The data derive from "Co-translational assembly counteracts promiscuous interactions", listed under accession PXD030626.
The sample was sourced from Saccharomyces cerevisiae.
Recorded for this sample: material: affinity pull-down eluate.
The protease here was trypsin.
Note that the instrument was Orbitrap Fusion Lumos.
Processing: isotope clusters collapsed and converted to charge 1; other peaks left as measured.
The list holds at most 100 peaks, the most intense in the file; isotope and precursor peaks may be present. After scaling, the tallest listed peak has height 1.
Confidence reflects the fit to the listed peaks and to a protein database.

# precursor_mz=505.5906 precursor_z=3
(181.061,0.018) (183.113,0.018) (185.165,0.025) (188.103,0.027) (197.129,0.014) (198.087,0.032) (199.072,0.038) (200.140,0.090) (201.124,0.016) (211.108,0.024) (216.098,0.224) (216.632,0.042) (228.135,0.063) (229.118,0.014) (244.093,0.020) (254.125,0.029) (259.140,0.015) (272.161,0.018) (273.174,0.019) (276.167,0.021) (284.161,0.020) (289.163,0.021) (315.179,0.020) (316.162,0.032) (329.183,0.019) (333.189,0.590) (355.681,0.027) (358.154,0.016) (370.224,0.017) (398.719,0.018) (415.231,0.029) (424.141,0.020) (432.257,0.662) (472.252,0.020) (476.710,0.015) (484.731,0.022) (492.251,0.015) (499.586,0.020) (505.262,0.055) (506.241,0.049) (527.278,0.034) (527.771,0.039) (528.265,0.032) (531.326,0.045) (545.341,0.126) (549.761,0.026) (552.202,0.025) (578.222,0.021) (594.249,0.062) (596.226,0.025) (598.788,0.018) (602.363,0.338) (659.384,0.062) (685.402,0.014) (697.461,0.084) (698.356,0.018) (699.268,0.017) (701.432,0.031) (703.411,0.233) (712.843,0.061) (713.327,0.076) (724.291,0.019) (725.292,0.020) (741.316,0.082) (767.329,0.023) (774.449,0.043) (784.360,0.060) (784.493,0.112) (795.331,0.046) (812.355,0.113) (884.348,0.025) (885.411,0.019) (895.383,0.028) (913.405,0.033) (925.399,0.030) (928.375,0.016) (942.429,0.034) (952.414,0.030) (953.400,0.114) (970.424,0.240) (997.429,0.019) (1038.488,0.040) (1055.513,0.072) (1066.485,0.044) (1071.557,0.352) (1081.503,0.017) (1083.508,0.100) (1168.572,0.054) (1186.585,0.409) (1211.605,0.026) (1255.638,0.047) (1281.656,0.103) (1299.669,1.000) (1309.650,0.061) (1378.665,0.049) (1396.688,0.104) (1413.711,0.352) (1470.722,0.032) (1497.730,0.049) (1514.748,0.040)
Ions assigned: 188.10 [a(2)], 198.09 [b(2)-H2O], 199.07 [b(2)-NH3], 200.14 [int. NL-CO], 216.10 [b(2)], 216.63 [y(4)(2+)], 228.14 [int. NL], 259.14 [y(2)-NH3], 272.16 [int. TGL], 273.17 [y(5)(2+)], 276.17 [y(2)], 315.18 [y(3)-H2O], 316.16 [y(3)-NH3], 329.18 [b(3)], 333.19 [y(3)], 415.23 [y(4)-NH3], 432.26 [y(4)], 499.59 [p-H2O(3+)], 545.34 [y(5)], 594.25 [b(5)], 602.36 [y(6)], 685.40 [y(7)-H2O], 698.36 [y(13)-H2O(2+)], 703.41 [y(7)], 713.33 [a(6)], 724.29 [b(6)-NH3], 741.32 [b(6)], 774.45 [y(8)], 784.36 [a(7)], 795.33 [b(7)-NH3], 812.36 [b(7)], 885.41 [a(8)], 913.41 [b(8)], 942.43 [a(9)], 952.41 [b(9)-H2O], 953.40 [b(9)-NH3], 970.42 [b(9)], 1055.51 [a(10)], 1066.49 [b(10)-NH3], 1083.51 [b(10)], 1168.57 [y(11)-H2O], 1186.59 [y(11)], 1281.66 [y(12)-H2O], 1299.67 [y(12)], 1396.69 [y(13)-NH3], 1413.71 [y(13)]
Match: TNLDQFATGLVGTR plus a sodium ion in place of a proton (+21.982 Da), site not determined
Estimated confidence: 90%
Organism: Saccharomyces cerevisiae
Neutral mass: 1513.750 Da